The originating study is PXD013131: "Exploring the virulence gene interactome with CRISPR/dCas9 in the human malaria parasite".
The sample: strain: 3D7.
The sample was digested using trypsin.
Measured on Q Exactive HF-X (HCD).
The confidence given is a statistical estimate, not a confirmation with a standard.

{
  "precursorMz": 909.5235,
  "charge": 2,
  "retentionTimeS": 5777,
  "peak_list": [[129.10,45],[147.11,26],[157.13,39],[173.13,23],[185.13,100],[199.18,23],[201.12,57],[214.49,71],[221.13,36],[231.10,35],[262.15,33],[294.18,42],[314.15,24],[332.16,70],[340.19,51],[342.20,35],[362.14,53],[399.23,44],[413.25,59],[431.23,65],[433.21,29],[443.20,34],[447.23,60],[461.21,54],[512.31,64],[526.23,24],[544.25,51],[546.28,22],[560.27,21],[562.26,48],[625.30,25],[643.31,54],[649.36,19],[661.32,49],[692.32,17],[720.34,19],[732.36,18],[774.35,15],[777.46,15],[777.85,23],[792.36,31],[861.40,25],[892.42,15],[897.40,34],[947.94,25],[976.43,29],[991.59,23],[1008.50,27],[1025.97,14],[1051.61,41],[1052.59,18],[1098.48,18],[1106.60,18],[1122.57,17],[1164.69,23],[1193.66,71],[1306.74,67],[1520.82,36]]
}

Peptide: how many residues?
Number of residues: 16.

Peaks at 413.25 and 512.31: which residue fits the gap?
Here the gap is 99.06, a match for valine (V) with its residue mass of 99.07.

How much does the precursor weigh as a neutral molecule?
1817.032 Da = 2 × (m/z − 1.00728).

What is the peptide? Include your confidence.
ALIDVISDTLKNQIFK (confident, 99%)

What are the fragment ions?
y1-18	129.10
y1	147.11
a2	157.13
b2	185.13
y2	294.18
internal-LID	342.20
b4	413.25
b5	512.31
y5	649.36
y6	777.46
y8	991.59
y10	1193.66
y11	1306.74
y13	1520.82

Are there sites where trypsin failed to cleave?
The enzyme failed to cut after K11, giving a count of 1.

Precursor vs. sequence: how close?
Calculated m/z 909.5222 implies an error of +1.4 ppm.

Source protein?
Endoplasmin, putative (PF3D7_1222300, Q8I0V4), residues 638 to 653.

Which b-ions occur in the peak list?
b2, b4 and b5.